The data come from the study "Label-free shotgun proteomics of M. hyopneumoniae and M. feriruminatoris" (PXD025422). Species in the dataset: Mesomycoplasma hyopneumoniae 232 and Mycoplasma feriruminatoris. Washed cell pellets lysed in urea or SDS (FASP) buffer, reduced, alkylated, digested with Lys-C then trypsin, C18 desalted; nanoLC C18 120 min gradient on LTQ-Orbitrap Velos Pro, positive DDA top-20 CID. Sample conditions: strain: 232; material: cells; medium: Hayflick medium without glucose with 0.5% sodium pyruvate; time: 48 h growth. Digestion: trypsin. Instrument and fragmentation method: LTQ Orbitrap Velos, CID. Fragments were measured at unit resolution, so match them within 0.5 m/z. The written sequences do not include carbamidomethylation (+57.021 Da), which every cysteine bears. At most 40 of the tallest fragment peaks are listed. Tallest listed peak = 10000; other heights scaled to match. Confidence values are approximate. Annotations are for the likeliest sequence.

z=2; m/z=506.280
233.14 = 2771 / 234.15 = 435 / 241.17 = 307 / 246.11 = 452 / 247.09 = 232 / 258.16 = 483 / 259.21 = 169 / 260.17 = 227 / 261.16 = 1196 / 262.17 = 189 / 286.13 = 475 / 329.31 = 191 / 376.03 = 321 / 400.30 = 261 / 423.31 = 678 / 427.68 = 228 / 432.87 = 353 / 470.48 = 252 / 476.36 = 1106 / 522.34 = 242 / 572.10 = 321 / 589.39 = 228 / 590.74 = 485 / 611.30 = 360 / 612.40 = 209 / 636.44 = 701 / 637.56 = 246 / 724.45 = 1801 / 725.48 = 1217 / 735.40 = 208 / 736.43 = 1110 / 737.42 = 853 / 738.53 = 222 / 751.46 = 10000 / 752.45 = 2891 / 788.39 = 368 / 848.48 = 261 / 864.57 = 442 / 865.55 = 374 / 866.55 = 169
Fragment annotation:
260.17  y2 +LK
423.31  y3 +Y
522.34  y4 +V
636.44  y5 +N
751.46  y6 +D
864.57  y7 +I
432.87  y7²⁺
261.16  b2 +FI
589.39  b5 +DNV
752.45  b6 +Y
735.40  b6-NH3
848.48  b7-NH3
233.14  a2
724.45  a6
637.56  y5+i
Sequences that fit:
#1 FIDNVYLK - near certain, 99%
Formula: C49H74N10O13; Calculated monoisotopic mass: 1010.5437 Da; Cleavages seen: 6 of 7; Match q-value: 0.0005; From protein: Myo-inositol catabolism (iolD, Q601Q2); Residues: 16-23; Order taken from the database: L7-K8